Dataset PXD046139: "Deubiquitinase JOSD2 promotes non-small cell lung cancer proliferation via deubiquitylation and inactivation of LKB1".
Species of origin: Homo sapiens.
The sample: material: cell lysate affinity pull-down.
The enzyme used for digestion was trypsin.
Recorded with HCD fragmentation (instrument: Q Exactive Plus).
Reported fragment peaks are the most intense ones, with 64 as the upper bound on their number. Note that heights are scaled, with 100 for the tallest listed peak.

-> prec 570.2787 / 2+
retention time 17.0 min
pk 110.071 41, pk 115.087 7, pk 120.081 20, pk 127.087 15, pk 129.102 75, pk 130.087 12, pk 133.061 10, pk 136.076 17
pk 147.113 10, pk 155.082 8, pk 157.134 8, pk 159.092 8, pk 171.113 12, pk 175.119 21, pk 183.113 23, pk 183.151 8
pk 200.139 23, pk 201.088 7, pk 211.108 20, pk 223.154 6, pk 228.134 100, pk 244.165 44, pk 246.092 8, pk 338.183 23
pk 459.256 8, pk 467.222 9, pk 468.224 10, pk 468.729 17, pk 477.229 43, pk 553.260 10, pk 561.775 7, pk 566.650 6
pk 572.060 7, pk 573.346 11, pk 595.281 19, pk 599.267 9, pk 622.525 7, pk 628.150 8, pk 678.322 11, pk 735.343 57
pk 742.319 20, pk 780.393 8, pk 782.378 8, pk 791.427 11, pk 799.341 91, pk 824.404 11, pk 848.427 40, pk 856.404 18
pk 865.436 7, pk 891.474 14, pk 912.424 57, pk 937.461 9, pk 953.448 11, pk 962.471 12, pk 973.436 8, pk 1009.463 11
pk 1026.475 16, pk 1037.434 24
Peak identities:
- y1, 175.119
- y2, 338.183
- y3, 467.222
- y4, 595.281
- y5, 742.319
- y6, 799.341
- y7, 912.424
- y8, 1026.475
- b2, 228.134
- y5-CH4SO, 678.322
- y6-CH4SO, 735.343
- y7-CH4SO, 848.427
- y8-CH4SO, 962.471
- b2-NH3, 211.108
- a2, 200.139
- Imm-Y, 136.076
Sequences that fit: {"LNLGM(ox)QEYR": "firm"}
Mods: oxidation on M5
Formula: C48H78N14O16S
Theoretical neutral mass: 1138.5441 Da
Order not fixed by the main ion series: none